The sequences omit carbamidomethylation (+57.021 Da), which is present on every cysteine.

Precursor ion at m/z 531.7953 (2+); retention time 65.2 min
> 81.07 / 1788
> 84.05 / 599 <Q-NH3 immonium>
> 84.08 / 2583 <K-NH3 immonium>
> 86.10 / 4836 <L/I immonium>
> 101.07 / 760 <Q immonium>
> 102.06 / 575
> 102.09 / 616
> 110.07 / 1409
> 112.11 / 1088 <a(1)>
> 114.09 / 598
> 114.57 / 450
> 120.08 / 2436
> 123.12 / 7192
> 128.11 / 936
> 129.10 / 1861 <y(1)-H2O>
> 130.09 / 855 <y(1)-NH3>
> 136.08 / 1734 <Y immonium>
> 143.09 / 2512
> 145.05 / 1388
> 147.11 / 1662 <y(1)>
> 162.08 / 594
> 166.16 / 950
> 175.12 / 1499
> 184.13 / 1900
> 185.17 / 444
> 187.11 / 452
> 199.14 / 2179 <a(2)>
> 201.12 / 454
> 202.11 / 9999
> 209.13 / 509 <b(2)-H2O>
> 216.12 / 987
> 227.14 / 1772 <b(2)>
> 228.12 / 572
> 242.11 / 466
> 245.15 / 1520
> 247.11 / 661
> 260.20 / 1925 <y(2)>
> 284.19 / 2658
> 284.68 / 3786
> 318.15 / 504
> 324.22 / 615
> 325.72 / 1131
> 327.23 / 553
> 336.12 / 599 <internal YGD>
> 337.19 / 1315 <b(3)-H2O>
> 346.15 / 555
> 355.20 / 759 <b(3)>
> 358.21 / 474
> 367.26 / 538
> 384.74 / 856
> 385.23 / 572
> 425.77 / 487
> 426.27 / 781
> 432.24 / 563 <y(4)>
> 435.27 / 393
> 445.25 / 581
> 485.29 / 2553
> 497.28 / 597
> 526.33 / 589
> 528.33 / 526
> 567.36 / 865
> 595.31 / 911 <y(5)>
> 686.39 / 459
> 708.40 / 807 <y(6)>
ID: (+26)-ISQLYGDLK
Confidence in the match: probable
Modifications: an acetaldehyde adduct on the N-terminus
Calculated monoisotopic mass: 1061.5757 Da
Precursor mass error: +0.3 ppm
Bonds covered: 6 of 8
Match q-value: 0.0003
Protein match: Succinate dehydrogenase [ubiquinone] flavoprotein subunit, mitochondrial (Sdha, Q8K2B3)
Observed mass: 1061.576 Da
Residues the ladder does not order: I1-S2, G6-D7

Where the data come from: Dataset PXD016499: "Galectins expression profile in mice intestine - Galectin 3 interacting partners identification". Biological source: Mus musculus. Experimental condition: strain: C57BL/6; material: jejunum enterocytes. The protease here was trypsin. The spectra were recorded with HCD fragmentation.